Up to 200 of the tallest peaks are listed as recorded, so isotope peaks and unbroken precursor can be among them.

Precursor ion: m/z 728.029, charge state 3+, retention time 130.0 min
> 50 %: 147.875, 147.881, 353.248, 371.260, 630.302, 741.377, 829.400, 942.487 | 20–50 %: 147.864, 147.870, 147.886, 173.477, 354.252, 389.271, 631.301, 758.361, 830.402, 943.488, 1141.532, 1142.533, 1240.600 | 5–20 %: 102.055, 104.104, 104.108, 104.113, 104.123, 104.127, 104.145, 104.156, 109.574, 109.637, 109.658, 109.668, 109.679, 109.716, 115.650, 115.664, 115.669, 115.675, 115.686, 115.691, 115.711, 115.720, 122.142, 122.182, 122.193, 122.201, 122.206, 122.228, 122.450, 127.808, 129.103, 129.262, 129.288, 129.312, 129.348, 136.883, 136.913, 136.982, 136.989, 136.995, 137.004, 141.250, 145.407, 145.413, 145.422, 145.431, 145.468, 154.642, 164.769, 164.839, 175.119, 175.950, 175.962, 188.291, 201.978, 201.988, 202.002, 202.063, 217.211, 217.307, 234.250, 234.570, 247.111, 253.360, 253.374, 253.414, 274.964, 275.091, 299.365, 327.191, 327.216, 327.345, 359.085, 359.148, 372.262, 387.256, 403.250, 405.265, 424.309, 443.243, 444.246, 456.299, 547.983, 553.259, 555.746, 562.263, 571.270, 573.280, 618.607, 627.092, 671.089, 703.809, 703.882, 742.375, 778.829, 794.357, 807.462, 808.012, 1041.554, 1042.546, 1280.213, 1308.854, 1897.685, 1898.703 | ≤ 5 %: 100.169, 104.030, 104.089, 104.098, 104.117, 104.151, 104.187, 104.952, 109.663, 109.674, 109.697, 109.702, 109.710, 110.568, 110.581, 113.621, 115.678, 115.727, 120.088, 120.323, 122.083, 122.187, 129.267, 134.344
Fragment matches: 175.119 y(1) +R, 573.280 y(4) +PWD, 630.302 y(5) +G, 758.361 y(6) +Q, 829.400 y(7) +A, 942.487 y(8) +I, 1041.554 y(9) +V, 741.377 b(7), 1141.532 b(11), 571.270 b(11)^2+, 1240.600 b(12) +V, 562.263 b(11)-H2O^2+, 102.055 Imm-E, 631.301 y(5) M+1, 742.375 b(7) M+1, 830.402 y(7) M+1, 943.488 y(8) M+1, 1142.533 b(11) M+1
Peptide call: GGLH[Carbamidomethyl]TFAPSSEVIAQGPWDR - 20%; or [Carbamidomethyl]-GGLHTFAPSSEVIAQGPWDR - 10%
Measured neutral mass: 2181.065 Da

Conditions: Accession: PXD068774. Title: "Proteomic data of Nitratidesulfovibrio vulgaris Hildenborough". organism=Nitratidesulfovibrio vulgaris str. Hildenborough. The study examines how the sulfonamide antibiotic sulfamethoxazole (SMX) affects the physiology and proteome of the sulfate-reducing bacterium Nitratidesulfovibrio vulgaris Hildenborough, which transforms SMX anaerobically. Triplicate cultures grown on hydrogen plus acetate with sulfate, with or without 100 µM SMX, and SMX cultures grown with lactate and sulfate were harvested in stationary phase for label-free shotgun proteomics. Conditions of this sample: strain: Hildenborough DSM 644; material: whole cell pellet; treatment: no sulfamethoxazole; dose: 0 µM; medium: hydrogen, acetate, sulfate; time: day 31, late stationary phase; extract: tryptic digest of crude extract. Cleaved with trypsin. Peptides were fragmented with HCD and the spectra were recorded on Orbitrap Fusion.